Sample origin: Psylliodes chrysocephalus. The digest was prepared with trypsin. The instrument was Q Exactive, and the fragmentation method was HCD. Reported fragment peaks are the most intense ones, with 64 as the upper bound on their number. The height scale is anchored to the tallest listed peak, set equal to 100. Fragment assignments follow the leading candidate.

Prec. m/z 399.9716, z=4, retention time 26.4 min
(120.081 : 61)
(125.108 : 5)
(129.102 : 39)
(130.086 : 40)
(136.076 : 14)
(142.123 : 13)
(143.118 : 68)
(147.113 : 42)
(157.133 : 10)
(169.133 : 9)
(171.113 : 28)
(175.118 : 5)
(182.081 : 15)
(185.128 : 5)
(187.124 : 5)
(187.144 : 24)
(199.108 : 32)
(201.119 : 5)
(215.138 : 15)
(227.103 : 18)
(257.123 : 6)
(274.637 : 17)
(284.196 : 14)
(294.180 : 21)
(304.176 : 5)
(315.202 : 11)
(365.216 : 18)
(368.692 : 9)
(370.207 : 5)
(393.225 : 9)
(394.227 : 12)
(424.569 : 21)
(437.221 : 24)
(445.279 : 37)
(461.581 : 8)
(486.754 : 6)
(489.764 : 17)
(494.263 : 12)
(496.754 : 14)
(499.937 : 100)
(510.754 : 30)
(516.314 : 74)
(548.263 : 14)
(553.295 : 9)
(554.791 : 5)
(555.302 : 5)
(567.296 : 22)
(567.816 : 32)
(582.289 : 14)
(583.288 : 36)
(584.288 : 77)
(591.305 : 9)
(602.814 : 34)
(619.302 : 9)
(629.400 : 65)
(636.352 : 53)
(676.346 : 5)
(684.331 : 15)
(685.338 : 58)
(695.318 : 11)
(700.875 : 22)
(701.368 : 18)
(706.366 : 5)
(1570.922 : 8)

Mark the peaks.
- 499.937: y12+++
- 120.081: immonium F
- 636.352: y10++
- 147.113: y1
- 130.086: y1-NH3
- 129.102: y1-H2O
- 567.816: y9++
- 700.875: y11++
- 294.180: y2
- 424.569: y10+++
- 365.216: y3
- 169.133: a2
- 486.754: b8++

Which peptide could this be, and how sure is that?
VPEHQRPQFLAFK
Confidence: very high, 99%

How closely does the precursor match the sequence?
Taking 399.9716 as the calculated m/z, the error equals 0.0 ppm.